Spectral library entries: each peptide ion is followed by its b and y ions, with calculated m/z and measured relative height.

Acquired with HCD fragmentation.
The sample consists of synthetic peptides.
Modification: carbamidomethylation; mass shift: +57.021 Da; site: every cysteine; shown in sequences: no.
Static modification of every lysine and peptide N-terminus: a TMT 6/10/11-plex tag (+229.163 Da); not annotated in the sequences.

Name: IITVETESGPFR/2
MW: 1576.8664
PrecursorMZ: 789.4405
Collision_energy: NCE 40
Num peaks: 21
175.119 42 y1
322.187 2 y2
343.254 100 b1
419.240 11 y3
456.338 38 b2
476.262 15 y4
557.386 31 b3
563.294 41 y5
656.454 15 b4
692.336 4 y6
785.497 18 b5
793.384 17 y7
886.545 5 b6
922.427 7 y8
1015.587 4 b7
1021.495 7 y9
1102.619 2 b8
1122.543 14 y10
1159.641 2 b9
1235.627 16 y11
1403.762 1 b11

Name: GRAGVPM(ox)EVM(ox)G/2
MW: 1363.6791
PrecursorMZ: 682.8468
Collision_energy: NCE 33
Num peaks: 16
223.075 53 y2
287.192 2 b1
322.143 16 y3
335.714 3 b5++
384.240 6 b6++
443.293 5 b2
457.758 7 b7++
522.279 73 b8++
571.351 4 b4
571.813 100 b9++
645.331 38 b10++
670.420 62 b5
695.274 25 y6
914.508 4 b7
1043.551 15 b8
1142.619 11 b9

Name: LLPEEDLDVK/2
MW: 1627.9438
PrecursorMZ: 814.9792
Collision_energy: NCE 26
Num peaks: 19
343.254 46 b1
376.276 20 y1
456.338 100 b2
475.344 65 y2
587.314 6 y8++
590.371 8 y3
643.856 10 y9++
682.434 6 b4
703.455 23 y4
811.476 5 b5
818.482 8 y5
926.503 23 b6
947.525 8 y6
1039.587 4 b7
1076.567 3 y7
1154.614 46 b8
1173.620 93 y8
1253.683 9 b9
1286.704 22 y9

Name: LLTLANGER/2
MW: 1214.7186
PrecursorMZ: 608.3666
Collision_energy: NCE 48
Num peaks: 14
175.119 100 y1
304.162 6 y2
343.254 87 b1
361.183 14 y3
456.338 48 b2
475.226 7 y4
546.263 10 y5
557.386 59 b3
659.347 8 y6
670.470 19 b4
741.507 8 b5
760.395 7 y7
855.550 2 b6
873.479 7 y8

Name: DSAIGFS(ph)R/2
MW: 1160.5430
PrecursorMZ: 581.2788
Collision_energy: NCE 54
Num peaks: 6
175.119 24 y1
345.197 62 b1
432.229 100 b2
503.266 69 b3
616.350 9 b4
673.372 5 b5